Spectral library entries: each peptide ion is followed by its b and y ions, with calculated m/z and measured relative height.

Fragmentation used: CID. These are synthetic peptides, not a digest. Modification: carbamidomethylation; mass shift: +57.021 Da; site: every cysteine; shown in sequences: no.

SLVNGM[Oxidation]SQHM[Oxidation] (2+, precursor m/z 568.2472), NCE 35
mz:166.053 | int:0.007 | ann:y1
mz:201.123 | int:0.195 | ann:b2
mz:300.192 | int:0.175 | ann:b3
mz:303.112 | int:0.114 | ann:y2
mz:333.123 | int:0.004 | ann:y5²⁺
mz:414.235 | int:0.131 | ann:b4
mz:418.655 | int:0.100 | ann:y7²⁺
mz:431.171 | int:0.039 | ann:y3
mz:468.189 | int:1.000 | ann:y8²⁺
mz:471.256 | int:0.069 | ann:b5
mz:485.724 | int:0.047 | ann:b9²⁺
mz:518.203 | int:0.276 | ann:y4
mz:524.731 | int:0.099 | ann:y9²⁺
mz:618.292 | int:0.067 | ann:b6
mz:665.238 | int:0.083 | ann:y5
mz:705.324 | int:0.050 | ann:b7
mz:722.260 | int:0.427 | ann:y6
mz:833.382 | int:0.053 | ann:b8
mz:836.303 | int:0.948 | ann:y7
mz:935.371 | int:0.267 | ann:y8
mz:970.441 | int:0.059 | ann:b9

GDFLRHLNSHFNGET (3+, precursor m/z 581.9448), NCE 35
mz:173.056 | int:0.011 | ann:b2
mz:249.108 | int:0.025 | ann:y2
mz:295.158 | int:0.001 | ann:b5²⁺
mz:306.130 | int:0.027 | ann:y3
mz:320.124 | int:0.049 | ann:b3
mz:363.688 | int:0.105 | ann:b6²⁺
mz:396.170 | int:0.013 | ann:y7²⁺
mz:420.173 | int:0.230 | ann:y4
mz:420.230 | int:0.230 | ann:b7²⁺
mz:433.208 | int:0.024 | ann:b4
mz:453.191 | int:0.021 | ann:y8²⁺
mz:477.251 | int:0.162 | ann:b8²⁺
mz:509.733 | int:0.064 | ann:y9²⁺
mz:520.767 | int:0.029 | ann:b9²⁺
mz:567.241 | int:0.114 | ann:y5
mz:589.297 | int:0.349 | ann:b10²⁺
mz:589.309 | int:0.349 | ann:b5
mz:656.313 | int:0.071 | ann:y11²⁺
mz:662.831 | int:0.302 | ann:b11²⁺
mz:704.300 | int:0.067 | ann:y6
mz:712.855 | int:0.075 | ann:y12²⁺
mz:719.852 | int:1.000 | ann:b12²⁺
mz:726.368 | int:0.323 | ann:b6
mz:748.363 | int:0.749 | ann:b13²⁺
mz:786.389 | int:0.165 | ann:y13²⁺
mz:791.332 | int:0.061 | ann:y7
mz:839.452 | int:0.043 | ann:b7
mz:843.903 | int:0.011 | ann:y14²⁺
mz:905.375 | int:0.079 | ann:y8
mz:953.495 | int:0.037 | ann:b8
mz:1018.459 | int:0.022 | ann:y9
mz:1040.527 | int:0.020 | ann:b9
mz:1155.518 | int:0.001 | ann:y10
mz:1177.586 | int:0.016 | ann:b10
mz:1324.655 | int:0.004 | ann:b11

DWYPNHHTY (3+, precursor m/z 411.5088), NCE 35
mz:182.081 | int:0.105 | ann:y1
mz:279.127 | int:0.011 | ann:y4²⁺
mz:283.129 | int:0.035 | ann:y2
mz:302.114 | int:0.232 | ann:b2
mz:336.148 | int:0.012 | ann:y5²⁺
mz:384.675 | int:0.283 | ann:y6²⁺
mz:407.169 | int:0.001 | ann:b6²⁺
mz:420.188 | int:0.013 | ann:y3
mz:465.177 | int:0.031 | ann:b3
mz:466.206 | int:1.000 | ann:y7²⁺
mz:475.699 | int:0.016 | ann:b7²⁺
mz:526.223 | int:0.074 | ann:b8²⁺
mz:557.247 | int:0.005 | ann:y4
mz:559.246 | int:0.030 | ann:y8²⁺
mz:562.230 | int:0.084 | ann:b4
mz:671.290 | int:0.006 | ann:y5
mz:676.273 | int:0.086 | ann:b5
mz:768.342 | int:0.010 | ann:y6
mz:931.406 | int:0.001 | ann:y7

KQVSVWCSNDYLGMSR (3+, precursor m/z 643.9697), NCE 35
mz:222.134 | int:0.007 | ann:b4²⁺
mz:257.161 | int:0.022 | ann:b2
mz:262.151 | int:0.116 | ann:y2
mz:282.152 | int:0.033 | ann:y5²⁺
mz:356.229 | int:0.107 | ann:b3
mz:363.684 | int:0.031 | ann:y6²⁺
mz:364.708 | int:0.096 | ann:b6²⁺
mz:393.191 | int:0.153 | ann:y3
mz:443.261 | int:0.062 | ann:b4
mz:444.723 | int:0.111 | ann:b7²⁺
mz:450.213 | int:1.000 | ann:y4
mz:478.219 | int:0.042 | ann:y8²⁺
mz:488.239 | int:0.035 | ann:b8²⁺
mz:521.735 | int:0.064 | ann:y9²⁺
mz:542.330 | int:0.416 | ann:b5
mz:545.261 | int:0.118 | ann:b9²⁺
mz:563.297 | int:0.504 | ann:y5
mz:601.750 | int:0.317 | ann:y10²⁺
mz:602.774 | int:0.298 | ann:b10²⁺
mz:684.306 | int:0.311 | ann:b11²⁺
mz:694.790 | int:0.504 | ann:y11²⁺
mz:726.360 | int:0.318 | ann:y6
mz:728.409 | int:0.238 | ann:b6
mz:740.848 | int:0.671 | ann:b12²⁺
mz:744.324 | int:0.028 | ann:y12²⁺
mz:769.359 | int:0.071 | ann:b13²⁺
mz:787.840 | int:0.160 | ann:y13²⁺
mz:834.879 | int:0.303 | ann:b14²⁺
mz:837.374 | int:0.065 | ann:y14²⁺
mz:841.387 | int:0.158 | ann:y7
mz:878.395 | int:0.146 | ann:b15²⁺
mz:888.440 | int:0.058 | ann:b7
mz:901.403 | int:0.043 | ann:y15²⁺
mz:955.430 | int:0.083 | ann:y8
mz:975.472 | int:0.046 | ann:b8
mz:1042.462 | int:0.148 | ann:y9
mz:1089.515 | int:0.013 | ann:b9
mz:1202.493 | int:0.014 | ann:y10
mz:1204.542 | int:0.016 | ann:b10
mz:1367.605 | int:0.011 | ann:b11
mz:1388.572 | int:0.003 | ann:y11
mz:1487.641 | int:0.002 | ann:y12

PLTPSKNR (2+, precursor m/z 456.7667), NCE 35
mz:175.119 | int:1.000 | ann:y1
mz:211.144 | int:0.437 | ann:b2
mz:289.162 | int:0.008 | ann:y2
mz:301.174 | int:0.011 | ann:y5²⁺
mz:312.192 | int:0.077 | ann:b3
mz:312.689 | int:0.077 | ann:b6²⁺
mz:351.698 | int:0.624 | ann:y6²⁺
mz:408.240 | int:0.048 | ann:y7²⁺
mz:409.245 | int:0.020 | ann:b4
mz:417.257 | int:0.378 | ann:y3
mz:496.277 | int:0.026 | ann:b5
mz:504.289 | int:0.005 | ann:y4
mz:601.342 | int:0.017 | ann:y5
mz:624.372 | int:0.022 | ann:b6
mz:702.389 | int:0.262 | ann:y6
mz:738.414 | int:0.064 | ann:b7
mz:815.473 | int:0.004 | ann:y7